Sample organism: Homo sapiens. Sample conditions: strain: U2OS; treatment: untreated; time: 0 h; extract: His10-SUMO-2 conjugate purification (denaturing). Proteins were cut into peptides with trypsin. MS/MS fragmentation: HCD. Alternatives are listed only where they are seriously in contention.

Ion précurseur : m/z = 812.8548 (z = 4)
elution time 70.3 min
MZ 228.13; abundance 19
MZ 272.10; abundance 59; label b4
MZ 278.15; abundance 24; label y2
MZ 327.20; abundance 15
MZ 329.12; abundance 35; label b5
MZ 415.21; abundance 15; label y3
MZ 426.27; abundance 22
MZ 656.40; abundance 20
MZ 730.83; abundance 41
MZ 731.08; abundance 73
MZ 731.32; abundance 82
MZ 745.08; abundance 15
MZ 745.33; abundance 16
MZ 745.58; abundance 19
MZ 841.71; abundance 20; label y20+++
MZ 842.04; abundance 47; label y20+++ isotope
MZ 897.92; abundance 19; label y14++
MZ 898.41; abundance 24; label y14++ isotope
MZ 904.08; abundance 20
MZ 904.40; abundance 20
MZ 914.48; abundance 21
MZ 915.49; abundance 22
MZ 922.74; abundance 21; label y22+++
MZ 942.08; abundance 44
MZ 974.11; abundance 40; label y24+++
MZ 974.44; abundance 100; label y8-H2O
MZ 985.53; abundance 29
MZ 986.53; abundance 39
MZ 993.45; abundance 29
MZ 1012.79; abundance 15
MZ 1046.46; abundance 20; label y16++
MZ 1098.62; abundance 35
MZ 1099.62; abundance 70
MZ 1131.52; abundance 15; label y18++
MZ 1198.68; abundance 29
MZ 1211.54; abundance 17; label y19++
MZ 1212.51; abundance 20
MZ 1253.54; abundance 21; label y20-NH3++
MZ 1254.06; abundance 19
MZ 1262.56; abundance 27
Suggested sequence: (carb)-GGGGGPGGWTC(cam)GLC(cam)HSWFPERDEYVAHMK 90%
Precursor mass error: +2.8 ppm
Matched intensity: 38%
Bonds covered: 10 of 28
From protein: Zinc finger protein 687 (ZNF687, Q8N1G0)
Measured neutral mass: 3247.390 Da
Order not shown by the fragments: G1-G4, P6-G7, G8-W9, G12-L13, C14-H15, S16-A26, M28-K29